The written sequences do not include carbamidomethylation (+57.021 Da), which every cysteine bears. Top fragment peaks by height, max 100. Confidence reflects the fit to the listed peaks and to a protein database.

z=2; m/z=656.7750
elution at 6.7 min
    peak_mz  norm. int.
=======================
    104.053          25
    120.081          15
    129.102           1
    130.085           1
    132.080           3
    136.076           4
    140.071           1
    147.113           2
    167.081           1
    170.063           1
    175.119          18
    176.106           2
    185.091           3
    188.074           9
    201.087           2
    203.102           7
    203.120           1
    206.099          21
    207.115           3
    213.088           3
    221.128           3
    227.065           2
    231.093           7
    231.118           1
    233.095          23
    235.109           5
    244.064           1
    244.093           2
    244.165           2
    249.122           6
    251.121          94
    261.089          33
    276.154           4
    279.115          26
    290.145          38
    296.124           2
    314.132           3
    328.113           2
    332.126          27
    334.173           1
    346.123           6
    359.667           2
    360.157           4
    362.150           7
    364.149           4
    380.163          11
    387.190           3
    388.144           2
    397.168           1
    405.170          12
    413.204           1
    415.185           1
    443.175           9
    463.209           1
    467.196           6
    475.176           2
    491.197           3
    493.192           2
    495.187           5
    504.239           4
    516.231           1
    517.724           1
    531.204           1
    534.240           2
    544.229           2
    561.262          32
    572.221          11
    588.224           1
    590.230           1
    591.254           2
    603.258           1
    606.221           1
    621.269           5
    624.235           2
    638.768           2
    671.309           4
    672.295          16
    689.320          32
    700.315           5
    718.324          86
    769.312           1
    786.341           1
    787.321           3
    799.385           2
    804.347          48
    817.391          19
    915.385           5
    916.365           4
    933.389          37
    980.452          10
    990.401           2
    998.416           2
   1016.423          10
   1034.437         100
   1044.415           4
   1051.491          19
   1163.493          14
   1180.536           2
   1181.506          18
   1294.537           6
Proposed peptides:
1) MFTEDQGVDDR, high
Modified residues: none | Chemical formula: C53H81N15O22S | Calculated monoisotopic mass: 1311.5401 Da | Precursor error: -3.6 ppm | Observed mass: 1311.535 Da
Peaks accounted for:
y1	175.119
y2	290.145
y3	405.170
y4	504.239
y5	561.262
y6	689.320
y7	804.347
y8	933.389
y8^2	467.196
y9	1034.437
y9^2	517.724
y10	1181.506
y10^2	591.254
b2	279.115
b3	380.163
b5	624.235
y3-17	388.144
y5-17	544.229
y6-18	671.309
y6-17	672.295
y7-18	786.341
y7-17	787.321
y8-18	915.385
y8-17	916.365
y9-18	1016.423
y10-18	1163.493
b3-18	362.150
b4-18	491.197
b5-18	606.221
a2	251.121
internal FT-28	221.128
internal DQ	244.093
internal FT	249.122
internal TED-18	328.113
internal TED	346.123
internal FTED	493.192
M immonium	104.053
F immonium	120.081

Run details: The study provides deep proteomes of cell line models used in SARS-CoV-2 research (Calu-3, Caco-2, ACE2-transfected A549, Vero E6) and follows proteome changes upon SARS-CoV-2 infection of Vero E6 cells. It also builds spectral libraries for DIA and PRM assays of viral proteins. Sample conditions: material: cells. Proteolysis was carried out with trypsin. Source instrument: Orbitrap Fusion Lumos.